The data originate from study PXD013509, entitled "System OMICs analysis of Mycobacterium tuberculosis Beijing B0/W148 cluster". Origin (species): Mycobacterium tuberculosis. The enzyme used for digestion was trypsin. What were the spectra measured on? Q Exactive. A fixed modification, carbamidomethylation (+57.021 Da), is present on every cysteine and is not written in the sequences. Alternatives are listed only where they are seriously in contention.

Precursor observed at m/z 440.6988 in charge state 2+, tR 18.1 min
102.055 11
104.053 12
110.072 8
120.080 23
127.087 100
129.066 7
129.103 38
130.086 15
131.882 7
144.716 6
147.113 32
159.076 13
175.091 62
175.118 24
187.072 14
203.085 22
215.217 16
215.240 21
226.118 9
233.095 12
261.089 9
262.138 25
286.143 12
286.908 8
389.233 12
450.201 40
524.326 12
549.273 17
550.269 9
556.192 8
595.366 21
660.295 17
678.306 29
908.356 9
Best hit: AMEVGMDK
Estimated probability: 99%
Modified residues: none
Formula: C35H61N9O13S2
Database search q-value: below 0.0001
Protein's organism: Mycobacterium tuberculosis
Stretches of unproven order: A1-M2, G5-M6
Marked peaks: 175.091 [a2], 450.201 [y4], 129.103 [y1-H2O], 147.113 [y1], 678.306 [y6], 262.138 [y2], 203.085 [b2], 549.273 [y5], 660.295 [y6-H2O], 130.086 [y1-NH3], 104.053 [Imm-M], 102.055 [Imm-E]